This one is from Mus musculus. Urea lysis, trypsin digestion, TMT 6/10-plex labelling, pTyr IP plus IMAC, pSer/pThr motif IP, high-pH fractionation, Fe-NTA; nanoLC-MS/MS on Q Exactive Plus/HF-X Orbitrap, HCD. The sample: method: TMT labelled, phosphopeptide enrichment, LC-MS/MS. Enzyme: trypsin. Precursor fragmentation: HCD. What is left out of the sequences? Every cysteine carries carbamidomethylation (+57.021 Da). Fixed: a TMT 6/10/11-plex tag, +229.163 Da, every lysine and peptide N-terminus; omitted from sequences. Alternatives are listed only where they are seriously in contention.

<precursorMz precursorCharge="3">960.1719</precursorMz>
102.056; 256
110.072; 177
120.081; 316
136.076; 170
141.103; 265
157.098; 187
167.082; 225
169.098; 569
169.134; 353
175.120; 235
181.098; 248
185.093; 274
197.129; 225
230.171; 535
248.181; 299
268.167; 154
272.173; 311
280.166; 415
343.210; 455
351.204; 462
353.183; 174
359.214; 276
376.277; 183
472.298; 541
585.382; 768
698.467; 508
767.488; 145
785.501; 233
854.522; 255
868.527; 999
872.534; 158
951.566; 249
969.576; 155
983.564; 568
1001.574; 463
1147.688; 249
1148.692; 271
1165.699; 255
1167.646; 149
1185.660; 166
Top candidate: ELILSSEPSPAVT[Phospho]PVT[Phospho]PTTLIAPR
Assignment confidence: 75%
Lower-ranked matches: ELILSSEPS[Phospho]PAVT[Phospho]PVTPTTLIAPR (20%)
Too few site-determining ions to place the modification firmly.
Protein match: Sorting nexin-2 (Snx2, Q9CWK8); Residues: 89-112; Precursor neutral mass: 2877.494 Da
Identified fragments (top candidate): {"imm(E)": 102.056, "internal PA-CO": 141.103, "internal PS-CO": 157.098, "internal PS-H2O": 167.082, "internal PA": 169.098, "internal PV-CO": 169.134, "y1": 175.120, "internal PS": 185.093, "internal PV": 197.129, "intact tag": 230.171, "internal PAV": 268.167, "y2": 272.173, "y3": 343.210, "internal PSPA": 353.183, "b1": 359.214, "b2": 472.298, "b3": 585.382, "b4": 698.467, "b5-H2O": 767.488, "b5": 785.501, "b6-H2O": 854.522, "y8": 868.527, "b6": 872.534, "y9-H3PO4": 951.566, "b7-H2O": 983.564, "b7": 1001.574, "y11-H3PO4": 1147.688, "y11-H3PO4 isotope": 1148.692, "b9-H2O": 1167.646, "b9": 1185.660}